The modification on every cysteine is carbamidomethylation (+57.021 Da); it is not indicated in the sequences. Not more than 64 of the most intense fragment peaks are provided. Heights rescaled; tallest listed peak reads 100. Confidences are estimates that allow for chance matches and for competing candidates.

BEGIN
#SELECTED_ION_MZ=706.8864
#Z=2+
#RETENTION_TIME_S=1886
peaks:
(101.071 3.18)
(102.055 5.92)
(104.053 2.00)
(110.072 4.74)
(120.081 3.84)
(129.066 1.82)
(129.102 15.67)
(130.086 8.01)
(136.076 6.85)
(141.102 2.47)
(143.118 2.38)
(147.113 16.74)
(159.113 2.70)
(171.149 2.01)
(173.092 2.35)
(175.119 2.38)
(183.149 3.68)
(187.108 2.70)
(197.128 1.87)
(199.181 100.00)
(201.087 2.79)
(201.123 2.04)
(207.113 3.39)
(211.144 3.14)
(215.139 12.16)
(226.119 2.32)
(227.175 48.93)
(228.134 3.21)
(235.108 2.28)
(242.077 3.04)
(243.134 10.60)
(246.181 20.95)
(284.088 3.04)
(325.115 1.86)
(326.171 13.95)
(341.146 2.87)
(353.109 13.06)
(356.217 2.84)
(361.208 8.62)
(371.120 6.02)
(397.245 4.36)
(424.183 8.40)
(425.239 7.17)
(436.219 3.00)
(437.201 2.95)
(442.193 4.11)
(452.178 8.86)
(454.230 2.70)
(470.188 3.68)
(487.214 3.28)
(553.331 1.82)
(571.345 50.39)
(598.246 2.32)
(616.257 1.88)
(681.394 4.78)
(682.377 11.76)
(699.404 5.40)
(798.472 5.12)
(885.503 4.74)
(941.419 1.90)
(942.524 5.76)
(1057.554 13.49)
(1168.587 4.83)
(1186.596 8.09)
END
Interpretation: ILEN[Deamidated]GSVQPLDVK (99%)
Modifications: deamidation on N4 | Monoisotopic mass: 1411.7559 Da | Precursor mass error: +1.7 ppm | Share of listed intensity explained: 78% | Bond coverage: 10 of 12 | From protein: Co-chaperonin GroES (groES, B6ENX1) | Species: Aliivibrio salmonicida | Order not shown by the fragments: P9-L10
Assigned peaks:
* 199.181 = a2
* 571.345 = y5
* 227.175 = b2
* 246.181 = y2
* 147.113 = y1
* 129.102 = y1-18
* 326.171 = int PLD
* 1057.554 = y10
* 215.139 = int LE-28
* 682.377 = y6-17
* 243.134 = int LE
* 361.208 = y3
* 1186.596 = y11
* 130.086 = y1-17
* 425.239 = int PLDV
* 102.055 = imm. E
* 942.524 = y9
* 699.404 = y6
* 798.472 = y7
* 1168.587 = y11-18
* 681.394 = y6-18
* 885.503 = y8
* 183.149 = int PL-28
* 228.134 = int VQ
* 101.071 = imm. Q
* 211.144 = int PL
* 356.217 = b3
* 159.113 = int SV-28
* 187.108 = int SV
* 454.230 = int QPLD
* 226.119 = int QP
* 553.331 = y5-18

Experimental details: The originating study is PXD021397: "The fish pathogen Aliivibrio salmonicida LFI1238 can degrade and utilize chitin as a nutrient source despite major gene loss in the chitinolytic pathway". This one is from Aliivibrio salmonicida LFI1238. Digest: trypsin. MS/MS on Q Exactive, fragmentation by HCD.